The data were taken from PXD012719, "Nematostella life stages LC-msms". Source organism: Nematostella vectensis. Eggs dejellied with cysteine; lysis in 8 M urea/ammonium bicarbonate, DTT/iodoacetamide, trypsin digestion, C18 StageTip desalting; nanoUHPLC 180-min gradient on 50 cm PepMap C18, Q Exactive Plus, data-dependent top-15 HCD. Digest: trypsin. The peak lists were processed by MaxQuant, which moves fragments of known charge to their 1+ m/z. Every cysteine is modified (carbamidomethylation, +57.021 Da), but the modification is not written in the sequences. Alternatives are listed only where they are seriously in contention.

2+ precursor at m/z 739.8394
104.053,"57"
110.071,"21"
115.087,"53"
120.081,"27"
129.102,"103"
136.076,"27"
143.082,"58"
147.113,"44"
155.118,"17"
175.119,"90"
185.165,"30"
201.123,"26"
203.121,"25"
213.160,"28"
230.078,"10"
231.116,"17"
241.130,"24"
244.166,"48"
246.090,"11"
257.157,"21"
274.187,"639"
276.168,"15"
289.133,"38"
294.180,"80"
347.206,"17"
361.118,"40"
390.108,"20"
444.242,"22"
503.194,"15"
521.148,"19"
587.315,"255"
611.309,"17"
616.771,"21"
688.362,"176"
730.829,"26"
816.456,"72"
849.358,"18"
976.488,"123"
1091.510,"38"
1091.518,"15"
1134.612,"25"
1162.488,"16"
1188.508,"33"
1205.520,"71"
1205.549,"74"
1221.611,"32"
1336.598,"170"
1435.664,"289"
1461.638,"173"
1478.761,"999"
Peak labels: M immonium = 104.05; a1 = 115.09; b1 = 143.08; y1 = 175.12; ND internal = 230.08; MN internal = 246.09; y2-NH3 = 257.16; y2 = 274.19; CK internal = 289.13; MND internal = 361.12; NDC internal = 390.11; b4 = 503.19; MNDC internal = 521.15; y5 = 587.32; y6 = 688.36; precursor-H2O^2 = 730.83; y7 = 816.46; y8 = 976.49; y9 = 1091.52; y10 = 1205.55; y11 = 1336.60
Matches:
- (+43.01)-VMNDCKTPTDVR, probability 90%
Modified residues: carbamylation on the N-terminus; Molecular formula: C58H99N19O22S2; Mass error: -0.7 ppm; Cleavages seen: 9 of 11; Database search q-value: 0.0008; Neutral mass: 1477.664 Da